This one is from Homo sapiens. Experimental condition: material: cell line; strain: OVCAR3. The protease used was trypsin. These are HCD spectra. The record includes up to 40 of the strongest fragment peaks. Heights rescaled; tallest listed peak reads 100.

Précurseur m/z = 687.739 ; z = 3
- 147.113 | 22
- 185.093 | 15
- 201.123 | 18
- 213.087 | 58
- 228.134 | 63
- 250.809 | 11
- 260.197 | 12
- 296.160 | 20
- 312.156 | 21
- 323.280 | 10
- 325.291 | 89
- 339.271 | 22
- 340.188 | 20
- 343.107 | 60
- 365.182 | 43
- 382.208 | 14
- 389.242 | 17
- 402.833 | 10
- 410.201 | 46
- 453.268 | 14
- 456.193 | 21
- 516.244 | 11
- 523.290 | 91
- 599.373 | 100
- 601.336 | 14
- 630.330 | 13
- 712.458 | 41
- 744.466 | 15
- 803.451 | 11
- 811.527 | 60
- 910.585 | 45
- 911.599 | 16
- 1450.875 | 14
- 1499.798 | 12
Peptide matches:
- (pyro)-QALNLPDVFGLVVLPLELK (99%)
Chemical formula: C99H161N21O26
Calculated mass: 2060.1922 Da
Intensity explained: 64%
Backbone bonds with an ion: 10 of 18
Protein: F-box only protein 7 (FBXO7, Q9Y3I1)
Organism: Homo sapiens
Stretches of unproven order: Q1-L3, P6-L11, P15-L16
Fragment ions: y1 147.113; PD-28 internal 185.093; PD internal 213.087; LN internal 228.134; y2 260.197; b3 296.160; PDV internal 312.156; PLE internal 340.188; a4 382.208; y3 389.242; b4 410.201; LPLE internal 453.268; PDVFG internal 516.244; b5 523.290; y5 599.373; y6 712.458; y7 811.527; y8 910.585